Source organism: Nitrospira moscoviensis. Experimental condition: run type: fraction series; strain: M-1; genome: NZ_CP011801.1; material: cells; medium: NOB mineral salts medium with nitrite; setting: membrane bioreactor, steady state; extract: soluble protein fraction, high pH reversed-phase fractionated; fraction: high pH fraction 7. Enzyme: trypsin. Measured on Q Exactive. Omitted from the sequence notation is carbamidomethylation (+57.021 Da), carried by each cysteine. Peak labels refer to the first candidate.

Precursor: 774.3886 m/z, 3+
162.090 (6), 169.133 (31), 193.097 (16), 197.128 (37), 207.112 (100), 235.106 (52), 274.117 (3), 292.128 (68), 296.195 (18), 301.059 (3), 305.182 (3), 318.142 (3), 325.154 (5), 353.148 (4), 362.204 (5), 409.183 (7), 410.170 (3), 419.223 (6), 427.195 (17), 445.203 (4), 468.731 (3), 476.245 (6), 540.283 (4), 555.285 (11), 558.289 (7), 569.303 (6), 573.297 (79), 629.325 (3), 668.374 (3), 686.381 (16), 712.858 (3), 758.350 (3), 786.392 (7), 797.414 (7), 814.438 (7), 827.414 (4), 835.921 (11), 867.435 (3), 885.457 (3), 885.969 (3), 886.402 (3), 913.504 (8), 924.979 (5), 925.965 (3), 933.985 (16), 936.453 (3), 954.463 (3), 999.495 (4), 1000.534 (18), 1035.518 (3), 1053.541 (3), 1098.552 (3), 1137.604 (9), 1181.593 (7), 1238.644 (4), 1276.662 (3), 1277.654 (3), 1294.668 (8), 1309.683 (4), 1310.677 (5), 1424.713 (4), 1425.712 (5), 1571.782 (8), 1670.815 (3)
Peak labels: 169.133 internal-PV-CO | 197.128 internal-PV | 207.112 a2 | 235.106 b2 | 274.117 b3-H2O | 292.128 b3 | 296.195 internal-PVV | 305.182 y3 | 318.142 internal-GYP | 362.204 y4 | 419.223 y5 | 427.195 internal-PGGGGT | 476.245 y6 | 555.285 y7-H2O | 558.289 internal-PVVFD | 569.303 y12²⁺ | 573.297 y7 | 629.325 internal-PVVFDA | 668.374 y8-H2O | 686.381 y8 | 712.858 y15²⁺ | 786.392 y16²⁺ | 797.414 y9-NH3 | 814.438 y9 | 827.414 y17-NH3²⁺ | 835.921 y17²⁺ | 885.457 y18²⁺ | 913.504 y10 | 924.979 y19-H2O²⁺ | 933.985 y19²⁺ | 1000.534 y11 | 1035.518 y21-NH3²⁺ | 1137.604 y12 | 1238.644 y13 | 1309.683 y14 | 1310.677 y14+i | 1424.713 y15 | 1425.712 y15+i | 1571.782 y16
Ranked matches:
- SFGYPVVFDATHSVQLPGGGGTK, probability 99%
Share of listed intensity explained: 85%; Bond coverage: 19 of 22; Taxon: Nitrospira moscoviensis; Measured neutral mass: 2320.144 Da; Residues the ladder does not order: S1-F2, G21-K23